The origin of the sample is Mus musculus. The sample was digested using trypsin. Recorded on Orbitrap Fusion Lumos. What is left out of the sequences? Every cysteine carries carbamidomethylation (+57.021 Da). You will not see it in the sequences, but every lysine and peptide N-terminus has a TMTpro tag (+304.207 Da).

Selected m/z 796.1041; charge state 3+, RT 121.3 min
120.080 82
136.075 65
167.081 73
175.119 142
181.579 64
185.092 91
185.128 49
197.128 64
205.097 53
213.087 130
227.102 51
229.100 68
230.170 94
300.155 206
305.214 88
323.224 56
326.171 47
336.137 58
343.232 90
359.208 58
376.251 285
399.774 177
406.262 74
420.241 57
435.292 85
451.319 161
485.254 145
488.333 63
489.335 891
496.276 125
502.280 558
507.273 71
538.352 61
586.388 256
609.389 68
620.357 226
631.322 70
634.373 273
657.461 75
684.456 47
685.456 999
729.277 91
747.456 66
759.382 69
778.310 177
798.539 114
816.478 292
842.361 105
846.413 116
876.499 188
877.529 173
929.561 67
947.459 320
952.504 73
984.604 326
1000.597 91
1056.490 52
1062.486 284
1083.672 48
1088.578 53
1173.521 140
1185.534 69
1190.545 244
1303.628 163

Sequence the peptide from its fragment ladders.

In neutral form, the 3+ precursor at m/z 796.1041 has a mass of 2385.290 Da.

The y-ion series, read from the C-terminus, with a start of 19.018 (water plus a proton):
y1 175.119: +156.101 = R
y 502.280: +327.161 = residues not identified by this step
y 631.322: +129.042 = E
y 759.382: +128.060 = Q
y 846.413: +87.031 = S
y 947.459: +101.046 = T
y 1062.486: +115.027 = D
y 1190.545: +128.059 = Q
y 1303.628: +113.083 = L/I
Step from the last y ion to MH+: 1082.67 = residues not identified by this step

We read the b series from the N-terminus, starting from a proton (1.007):
b1 376.251: +375.244 = A with the terminal +304.21
b2 489.335: +113.084 = L/I
b3 586.388: +97.053 = P
b4 685.456: +99.068 = V
b5 798.539: +113.083 = L/I
b 984.604: +186.065 = a gap that could be W, or A + D, or E + G
b 1083.672: +99.068 = V

Result: ALPVL[186.065 Da]VLQDTSQE[327.161 Da]R, incomplete where a mass is shown. Read L as L or I.

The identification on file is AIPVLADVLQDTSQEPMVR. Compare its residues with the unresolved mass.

- AD: calculated 186.064, observed 186.065
- PMV: calculated 327.162, observed 327.161
Whole peptide: calculated 2385.290 Da, measured 2385.290.

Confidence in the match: confident, 99%
Peak annotations:
* 685.456 = b4
* 489.335 = b2
* 502.280 = y4
* 984.604 = b7
* 947.459 = y8
* 376.251 = b1
* 1062.486 = y9
* 586.388 = b3
* 1190.545 = y10
* 300.155 = int LAD
* 1303.628 = y11
* 485.254 = y4-17
* 175.119 = y1
* 1173.521 = y10-17
* 496.276 = int PVLAD
* 846.413 = y7
* 798.539 = b5
* 305.214 = tag ion
* 657.461 = a4
* 631.322 = y5
* 759.382 = y6
* 229.100 = int PM
* 197.128 = int PV
* 227.102 = int EP
* 185.128 = int LA
* 1083.672 = b8